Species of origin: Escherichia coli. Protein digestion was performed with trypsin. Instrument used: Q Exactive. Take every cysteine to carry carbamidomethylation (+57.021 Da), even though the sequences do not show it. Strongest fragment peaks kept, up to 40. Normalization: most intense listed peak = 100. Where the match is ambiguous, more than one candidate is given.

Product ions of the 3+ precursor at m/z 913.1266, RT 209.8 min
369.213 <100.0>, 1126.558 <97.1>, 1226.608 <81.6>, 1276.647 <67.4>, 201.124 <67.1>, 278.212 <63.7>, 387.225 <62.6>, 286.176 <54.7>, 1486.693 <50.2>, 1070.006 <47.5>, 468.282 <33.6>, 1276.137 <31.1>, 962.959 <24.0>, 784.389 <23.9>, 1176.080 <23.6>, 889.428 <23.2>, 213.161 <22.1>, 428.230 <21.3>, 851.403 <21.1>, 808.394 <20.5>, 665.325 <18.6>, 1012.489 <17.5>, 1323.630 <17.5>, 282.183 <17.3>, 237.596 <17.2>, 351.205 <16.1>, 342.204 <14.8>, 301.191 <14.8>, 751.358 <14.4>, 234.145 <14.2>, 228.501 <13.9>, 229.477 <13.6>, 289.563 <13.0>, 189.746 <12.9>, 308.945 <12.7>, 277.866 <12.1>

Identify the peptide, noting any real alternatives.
{"SVVTVIDVFYKYTKQDGECGTLSK": "99%"}

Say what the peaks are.
234.15 [y(2)], 665.33 [y(6)], 851.40 [y(8)], 1323.63 [y(12)], 1486.69 [y(13)], 889.43 [y(15)++], 962.96 [y(16)++], 1012.49 [y(17)++], 1070.01 [y(18)++], 1126.56 [y(19)++], 1176.08 [y(20)++], 1226.61 [y(21)++], 1276.14 [y(22)++], 286.18 [b(3)], 387.23 [b(4)], 369.21 [b(4)-H2O], 468.28 [b(5)-H2O], 201.12 [int VT], 213.16 [int VI], 1276.65 [y(22)++ 13C]